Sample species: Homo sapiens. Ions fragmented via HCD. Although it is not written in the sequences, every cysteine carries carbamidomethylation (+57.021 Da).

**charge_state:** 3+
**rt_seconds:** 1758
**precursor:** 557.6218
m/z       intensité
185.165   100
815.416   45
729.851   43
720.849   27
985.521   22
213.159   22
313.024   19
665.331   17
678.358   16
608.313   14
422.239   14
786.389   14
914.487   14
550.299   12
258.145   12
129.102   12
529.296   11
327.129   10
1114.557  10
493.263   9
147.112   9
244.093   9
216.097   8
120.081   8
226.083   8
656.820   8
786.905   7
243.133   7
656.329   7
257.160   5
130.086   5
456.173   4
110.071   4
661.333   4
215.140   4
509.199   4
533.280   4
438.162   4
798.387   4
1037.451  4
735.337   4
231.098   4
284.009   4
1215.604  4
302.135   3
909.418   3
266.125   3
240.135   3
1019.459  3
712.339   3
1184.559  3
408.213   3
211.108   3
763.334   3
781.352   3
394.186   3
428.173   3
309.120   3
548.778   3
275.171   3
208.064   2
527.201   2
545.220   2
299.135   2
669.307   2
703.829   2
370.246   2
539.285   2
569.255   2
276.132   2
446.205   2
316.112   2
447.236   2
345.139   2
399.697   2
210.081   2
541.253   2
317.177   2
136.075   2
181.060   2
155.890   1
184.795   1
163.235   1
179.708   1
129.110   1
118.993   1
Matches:
1. VIENTEAVHQQFQK - 99%
Modified residues: none
Molecular formula: C73H115N21O24
Calculated monoisotopic mass: 1669.8424 Da
Error: +0.7 ppm
Matched intensity: 81%
Backbone bonds with an ion: 13 of 13
Organism: Homo sapiens
Neutral mass: 1669.844 Da
Assigned peaks: a(2) at 185.165 | y(6) at 815.416 | y(12)++ at 729.851 | y(12)-H2O++ at 720.849 | y(8) at 985.521 | b(2) at 213.159 | y(11)++ at 665.331 | y(5) at 678.358 | y(10)++ at 608.313 | y(3) at 422.239 | y(13)++ at 786.389 | y(7) at 914.487 | y(4) at 550.299 | y(2)-NH3 at 258.145 | y(1)-H2O at 129.102 | internal ENT-H2O at 327.129 | y(9) at 1114.557 | y(8)++ at 493.263 | y(1) at 147.112 | internal EN at 244.093 | internal NT at 216.097 | immonium F at 120.081 | internal EN-H2O at 226.083 | y(11)-NH3++ at 656.820 | internal IE at 243.133 | y(11)-H2O++ at 656.329 | y(2)-H2O at 257.160 | y(1)-NH3 at 130.086 | immonium H at 110.071 | y(5)-NH3 at 661.333 | internal IE-CO at 215.140 | y(4)-NH3 at 533.280 | y(6)-NH3 at 798.387 | internal TE at 231.098 | y(10) at 1215.604 | internal TEA at 302.135 | internal HQ at 266.125 | y(6)++ at 408.213 | internal HQQ at 394.186 | y(9)-H2O++ at 548.778 | y(2) at 275.171 | b(6)-NH3 at 669.307 | b(5)-H2O at 539.285 | internal QF at 276.132 | internal ENT at 345.139 | y(6)-NH3++ at 399.697 | internal HQQF at 541.253